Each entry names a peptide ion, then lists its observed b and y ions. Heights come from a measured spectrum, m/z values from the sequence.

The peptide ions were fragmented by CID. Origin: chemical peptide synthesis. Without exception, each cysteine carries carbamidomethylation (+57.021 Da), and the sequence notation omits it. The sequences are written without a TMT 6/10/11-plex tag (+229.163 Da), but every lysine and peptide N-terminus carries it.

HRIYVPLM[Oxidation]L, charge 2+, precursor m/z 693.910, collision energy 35
279.137: 13 y2
367.229: 3 b1
392.221: 3 y3
400.242: 17 b4^2
449.777: 22 b5^2
489.274: 48 y4
498.303: 19 b6^2
523.330: 5 b2
554.845: 35 b7^2
588.343: 8 y5
628.363: 47 b8^2
636.414: 6 b3
799.478: 14 b4
898.546: 100 b5
1020.591: 4 y8
1108.683: 17 b7

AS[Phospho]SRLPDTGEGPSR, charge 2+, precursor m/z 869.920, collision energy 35
301.207: 1 b1
359.204: 1 y3
416.225: 26 y4
458.212: 1 y9^2
468.206: 2 b2
545.268: 2 y5
555.238: 1 b3
569.279: 2 b8^2
592.805: 2 y11^2
597.789: 10 b9^2
602.289: 6 y6
636.321: 3 y12^2
662.311: 3 b10^2
690.822: 1 b11^2
703.337: 100 y7
711.339: 7 b4
719.820: 5 y13^2
739.348: 1 b12^2
782.864: 7 b13^2
818.364: 7 y8
824.423: 18 b5
915.417: 15 y9
921.476: 3 b6
1028.501: 8 y10
1036.503: 46 b7
1137.550: 2 b8
1184.602: 3 y11
1271.634: 7 y12
1323.614: 12 b10
1438.632: 2 y13

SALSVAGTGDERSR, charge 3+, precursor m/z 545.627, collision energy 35
175.119: 6 y1
209.630: 22 y3^2
262.151: 13 y2
274.151: 100 y4^2
317.202: 4 b1
331.664: 4 y5^2
360.175: 6 y6^2
388.239: 10 b2
410.699: 8 y7^2
418.252: 4 y3
439.210: 14 y8^2
474.728: 14 y9^2
501.323: 17 b3
524.263: 5 y10^2
547.295: 6 y4
567.779: 7 y11^2
588.355: 47 b4
624.321: 6 y12^2
659.839: 14 y13^2
662.322: 3 y5
687.424: 48 b5
719.343: 6 y6
730.881: 25 b13^2
758.461: 18 b6
815.482: 10 b7
820.391: 2 y7
877.412: 4 y8
916.530: 3 b8
948.449: 2 y9
1088.578: 35 b10
1217.621: 6 b11

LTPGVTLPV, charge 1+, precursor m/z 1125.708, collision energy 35
343.254: 2 b1
444.302: 11 b2
598.376: 4 b4
682.413: 10 y7
697.445: 17 b5
783.461: 4 y8
798.492: 32 b6
911.576: 100 b7
1008.629: 2 b8

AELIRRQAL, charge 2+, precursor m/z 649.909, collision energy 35
301.207: 8 b1
378.746: 3 y6^2
406.763: 5 b5^2
430.250: 29 b2
435.288: 12 y7^2
484.814: 32 b6^2
487.299: 16 y4
499.809: 2 y8^2
543.334: 15 b3
548.843: 9 b7^2
584.362: 100 b8^2
643.400: 3 y5
656.418: 14 b4
756.484: 5 y6
812.519: 13 b5
869.568: 19 y7
968.620: 2 b6
998.611: 2 y8

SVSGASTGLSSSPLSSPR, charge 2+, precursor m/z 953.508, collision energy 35
272.172: 3 y2
317.202: 37 b1
359.204: 8 y3
416.271: 44 b2
446.236: 12 y4
459.238: 3 y9^2
503.303: 39 b3
515.780: 1 y10^2
559.320: 8 y5
560.324: 51 b4
631.361: 63 b5
638.331: 2 y13^2
656.373: 52 y6
673.849: 2 y14^2
718.393: 45 b6
743.405: 31 y7
745.876: 2 y16^2
795.410: 2 y17^2
819.441: 31 b7
830.437: 38 y8
876.462: 48 b8
917.469: 79 y9
989.547: 57 b9
1030.553: 19 y10
1076.578: 38 b10
1087.574: 76 y11
1163.611: 23 b11
1188.622: 57 y12
1250.643: 48 b12
1275.654: 89 y13
1346.691: 27 y14
1347.695: 14 b13
1403.713: 55 y15
1460.779: 27 b14
1490.745: 100 y16
1547.811: 12 b15
1589.813: 32 y17
1634.844: 13 b16
1731.896: 9 b17

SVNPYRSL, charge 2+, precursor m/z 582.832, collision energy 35
219.134: 5 y2
269.653: 5 y4^2
317.202: 14 b1
375.235: 5 y3
416.271: 14 b2
424.735: 2 y7^2
473.769: 100 b6^2
517.285: 35 b7^2
530.314: 79 b3
538.298: 5 y4
627.366: 2 b4
635.351: 26 y5
749.394: 16 y6
790.430: 21 b5
848.462: 14 y7